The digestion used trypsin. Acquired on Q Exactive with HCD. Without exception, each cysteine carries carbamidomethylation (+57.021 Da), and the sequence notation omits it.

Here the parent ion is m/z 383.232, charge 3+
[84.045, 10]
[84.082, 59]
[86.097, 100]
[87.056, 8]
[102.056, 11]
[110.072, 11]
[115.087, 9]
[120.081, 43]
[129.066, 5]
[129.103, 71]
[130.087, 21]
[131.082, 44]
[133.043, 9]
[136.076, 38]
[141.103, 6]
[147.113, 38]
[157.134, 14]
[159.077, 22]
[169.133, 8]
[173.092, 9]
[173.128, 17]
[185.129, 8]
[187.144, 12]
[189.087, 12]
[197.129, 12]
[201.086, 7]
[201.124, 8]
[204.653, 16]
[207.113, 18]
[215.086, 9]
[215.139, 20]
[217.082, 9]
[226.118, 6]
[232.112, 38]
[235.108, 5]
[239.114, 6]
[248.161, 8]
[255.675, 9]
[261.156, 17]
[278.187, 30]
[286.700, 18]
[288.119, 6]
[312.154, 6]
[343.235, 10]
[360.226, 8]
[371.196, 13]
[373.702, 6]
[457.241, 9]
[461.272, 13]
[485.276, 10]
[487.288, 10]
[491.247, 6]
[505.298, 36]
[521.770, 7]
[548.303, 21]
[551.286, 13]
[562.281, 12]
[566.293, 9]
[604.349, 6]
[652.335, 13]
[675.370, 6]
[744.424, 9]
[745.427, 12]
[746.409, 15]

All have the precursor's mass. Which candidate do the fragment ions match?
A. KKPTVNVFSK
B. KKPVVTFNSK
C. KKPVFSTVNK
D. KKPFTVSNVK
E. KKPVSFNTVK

(C)
Matched b and y ions stand at 2 for A, 2 for B, 7 for C, 3 for D and 3 for E.

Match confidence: almost certain
Assigned peaks: {"147.113": "y1+ +K", "261.156": "y2+ +N", "131.082": "y2++", "360.226": "y3+ +V", "461.272": "y4+ +T", "548.303": "y5+ +S", "129.103": "b2++ +KK", "130.087": "y1-NH3+", "84.082": "immonium K-NH3", "87.056": "immonium N", "120.081": "immonium F"}